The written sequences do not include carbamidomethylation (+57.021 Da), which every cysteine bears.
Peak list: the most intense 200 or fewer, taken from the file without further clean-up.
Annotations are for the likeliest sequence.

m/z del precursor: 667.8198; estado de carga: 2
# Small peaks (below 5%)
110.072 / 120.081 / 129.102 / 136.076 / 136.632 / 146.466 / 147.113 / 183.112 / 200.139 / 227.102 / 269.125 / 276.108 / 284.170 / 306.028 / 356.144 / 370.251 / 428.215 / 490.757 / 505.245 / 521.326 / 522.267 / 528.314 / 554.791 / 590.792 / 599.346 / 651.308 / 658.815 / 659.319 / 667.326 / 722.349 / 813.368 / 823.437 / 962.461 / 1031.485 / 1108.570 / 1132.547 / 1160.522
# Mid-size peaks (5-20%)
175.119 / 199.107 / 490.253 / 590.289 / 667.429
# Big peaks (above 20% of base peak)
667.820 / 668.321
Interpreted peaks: 175.119 y1 +R, 522.267 y4 +FAE, 651.308 y5 +E, 722.349 y6 +A, 490.253 y8 2+ +TR, 590.289 y10 2+ +AE, 227.102 b2 +(+26)-EA, 356.144 b3 +E, 813.368 b7, 1031.485 b9 +FA, 1160.522 b10 +E, 505.245 y4-NH3, 962.461 y8-NH3, 199.107 a2, 658.815 precursor-H2O 2+, 667.820 precursor 2+, 120.081 imm(F), 490.757 y8 2+ iso1, 590.792 y10 2+ iso1, 659.319 precursor-H2O 2+ iso1, 668.321 precursor 2+ iso1
Putative IDs: {"(+26)-EAETRAEFAER": "85%", "something else": "15%"}
Theoretical neutral mass: 1333.6262 Da | Matched intensity: 81% | Backbone bonds with an ion: 8 of 10 | Neutral mass: 1333.625 Da

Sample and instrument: The sample was prepared from Homo sapiens. The digesting enzyme was trypsin. Source instrument: Q Exactive HF.